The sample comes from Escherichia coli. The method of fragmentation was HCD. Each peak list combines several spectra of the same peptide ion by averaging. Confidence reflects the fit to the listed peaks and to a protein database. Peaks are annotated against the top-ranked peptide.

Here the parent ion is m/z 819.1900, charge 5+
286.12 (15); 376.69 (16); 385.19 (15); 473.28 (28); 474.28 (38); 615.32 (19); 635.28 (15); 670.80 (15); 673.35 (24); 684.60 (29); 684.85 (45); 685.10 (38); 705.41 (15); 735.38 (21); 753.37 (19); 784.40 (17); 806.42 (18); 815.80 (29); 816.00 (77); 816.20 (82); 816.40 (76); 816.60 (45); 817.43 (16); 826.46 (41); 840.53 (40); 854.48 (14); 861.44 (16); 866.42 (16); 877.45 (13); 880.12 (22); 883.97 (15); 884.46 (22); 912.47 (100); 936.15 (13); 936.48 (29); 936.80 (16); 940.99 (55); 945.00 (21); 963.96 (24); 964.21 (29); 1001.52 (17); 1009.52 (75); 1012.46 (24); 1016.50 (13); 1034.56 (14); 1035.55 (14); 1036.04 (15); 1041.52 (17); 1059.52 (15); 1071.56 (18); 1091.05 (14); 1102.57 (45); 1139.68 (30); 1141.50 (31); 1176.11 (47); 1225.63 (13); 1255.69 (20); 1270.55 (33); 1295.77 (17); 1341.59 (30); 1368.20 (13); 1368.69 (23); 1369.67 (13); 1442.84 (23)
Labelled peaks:
  673.35 y16(3+)
  735.38 y17(3+)
  753.37 b6
  784.40 y18(3+)
  815.80 prec-NH3(5+)
  816.00 prec-NH3(5+) 13C
  816.20 prec-NH3(5+) 13C2
  816.40 prec-NH3(5+) 13C3
  817.43 y19(3+)
  826.46 y13(2+)
  866.42 y20(3+)
  883.97 y14(2+)
  884.46 y14(2+) 13C
  940.99 y15(2+)
  1009.52 y16(2+)
  1012.46 b8
  1102.57 y17(2+)
  1141.50 b9
  1176.11 y18(2+)
  1225.63 y19(2+)
  1270.55 b10
  1341.59 b11
Putative peptide: Q[-17.0265]LDLYHMQEEAPGM[+15.9949]VFWHNDGWTIFRELEVFVR
Confidence: probable, 90%
Formula: C189H267N47O52S2 | Calculated mass: 4090.9135 Da | Share of listed intensity explained: 46% | Species: Escherichia coli | Order not shown by the fragments: Q1-H6, M7-Q8, P12-G13, G21-R33